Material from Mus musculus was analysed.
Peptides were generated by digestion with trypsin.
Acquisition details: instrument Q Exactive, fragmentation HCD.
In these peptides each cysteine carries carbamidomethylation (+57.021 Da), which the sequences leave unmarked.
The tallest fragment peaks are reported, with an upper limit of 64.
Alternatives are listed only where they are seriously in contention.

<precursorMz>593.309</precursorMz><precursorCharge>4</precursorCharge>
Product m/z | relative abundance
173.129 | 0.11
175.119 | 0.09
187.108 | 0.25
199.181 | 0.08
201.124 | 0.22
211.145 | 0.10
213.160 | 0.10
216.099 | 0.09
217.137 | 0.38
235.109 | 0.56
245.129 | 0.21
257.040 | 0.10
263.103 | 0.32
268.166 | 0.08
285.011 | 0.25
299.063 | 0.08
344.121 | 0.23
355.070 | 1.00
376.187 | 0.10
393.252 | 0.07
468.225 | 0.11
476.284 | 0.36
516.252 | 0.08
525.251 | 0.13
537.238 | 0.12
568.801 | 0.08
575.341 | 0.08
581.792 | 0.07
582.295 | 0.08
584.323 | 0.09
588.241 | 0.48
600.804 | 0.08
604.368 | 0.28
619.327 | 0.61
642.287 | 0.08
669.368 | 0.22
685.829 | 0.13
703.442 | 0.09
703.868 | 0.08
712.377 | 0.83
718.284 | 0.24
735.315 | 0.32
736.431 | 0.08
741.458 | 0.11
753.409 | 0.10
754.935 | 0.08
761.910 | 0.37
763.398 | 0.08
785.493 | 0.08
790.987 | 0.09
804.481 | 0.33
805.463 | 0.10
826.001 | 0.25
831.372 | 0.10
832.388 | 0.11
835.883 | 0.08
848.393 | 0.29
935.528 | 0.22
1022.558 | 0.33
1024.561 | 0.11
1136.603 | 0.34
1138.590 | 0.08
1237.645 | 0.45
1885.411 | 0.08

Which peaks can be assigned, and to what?
173.129  int(VT-CO)
187.108  int(VS)
201.124  int(VT)
213.160  int(LV)
216.099  int(TN)
217.137  a2
235.109  int(DF-CO)
245.129  b2
263.103  int(DF)
344.121  int(GGND)
376.187  int(DFL)
568.801  y10++
588.241  b6
604.368  y5
619.327  y11++
703.442  y6
703.868  y13-NH3++
712.377  y13++
718.284  b7-NH3
735.315  b7
753.409  y14-NH3++
761.910  y14++
804.481  y7
831.372  b8-NH3
848.393  b8
935.528  y8
1022.558  y9
1136.603  y10
1237.645  y11

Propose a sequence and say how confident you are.
MLGGNDFLVSVTNSMTVSELKK
Conf.: confident
Alternative assignments: none in contention

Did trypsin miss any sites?
Cleavage did not occur after K21; the total is 1.